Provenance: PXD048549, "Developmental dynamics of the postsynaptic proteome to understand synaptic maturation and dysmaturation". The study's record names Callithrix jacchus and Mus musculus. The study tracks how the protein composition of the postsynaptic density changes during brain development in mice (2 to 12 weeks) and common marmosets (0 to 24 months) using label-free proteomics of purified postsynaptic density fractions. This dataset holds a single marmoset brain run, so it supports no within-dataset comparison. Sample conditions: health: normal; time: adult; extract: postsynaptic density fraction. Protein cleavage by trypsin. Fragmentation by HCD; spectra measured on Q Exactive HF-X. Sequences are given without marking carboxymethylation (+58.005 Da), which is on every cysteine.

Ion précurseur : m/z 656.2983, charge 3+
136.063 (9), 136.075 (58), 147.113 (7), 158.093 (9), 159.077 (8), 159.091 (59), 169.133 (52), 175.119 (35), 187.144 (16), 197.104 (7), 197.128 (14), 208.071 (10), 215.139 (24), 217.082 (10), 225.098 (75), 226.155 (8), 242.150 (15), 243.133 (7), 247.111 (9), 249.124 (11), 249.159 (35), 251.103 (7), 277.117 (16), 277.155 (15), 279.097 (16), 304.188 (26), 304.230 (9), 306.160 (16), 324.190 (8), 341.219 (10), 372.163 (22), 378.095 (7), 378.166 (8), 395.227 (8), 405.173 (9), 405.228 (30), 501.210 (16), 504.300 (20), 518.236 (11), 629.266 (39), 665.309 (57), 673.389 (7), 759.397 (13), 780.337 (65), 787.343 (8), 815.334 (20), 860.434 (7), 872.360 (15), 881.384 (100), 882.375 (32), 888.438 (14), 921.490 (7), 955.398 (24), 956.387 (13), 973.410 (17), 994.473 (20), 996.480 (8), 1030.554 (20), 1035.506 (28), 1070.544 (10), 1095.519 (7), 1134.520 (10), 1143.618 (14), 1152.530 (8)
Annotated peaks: 175.12 [y1 +R], 306.16 [y2 +M], 405.23 [y3 +V], 504.30 [y4 +V], 665.31 [y5 +C], 780.34 [y6 +D], 881.38 [y7 +T], 994.47 [y8 +L], 1095.52 [y9 +T], 1152.53 [y10 +G], 225.10 [b2 +SH], 372.16 [b3 +F], 501.21 [b4 +E], 629.27 [b5 +Q], 815.33 [b6 +W], 872.36 [b7 +G], 973.41 [b8 +T], 158.09 [y1-NH3], 1134.52 [y10-H2O], 955.40 [b8-H2O], 956.39 [b8-NH3], 197.10 [a2], 159.08 [int. GT], 187.14 [int. TL-CO], 197.13 [int. TL-H2O], 215.14 [int. TL], 217.08 [int. TD], 249.12 [int. FE-CO], 277.12 [int. FE], 378.10 [int. TDC], 405.17 [int. FEQ], 159.09 [imm W]
Proposed peptide: SHFEQWGTLTDCVVMR [99%]
Elemental formula: C85H127N23O27S2
Calculated monoisotopic mass: 1965.8713 Da
Precursor mass error: +0.9 ppm
Share of listed intensity explained: 62%
Backbone bonds with an ion: 14 of 15
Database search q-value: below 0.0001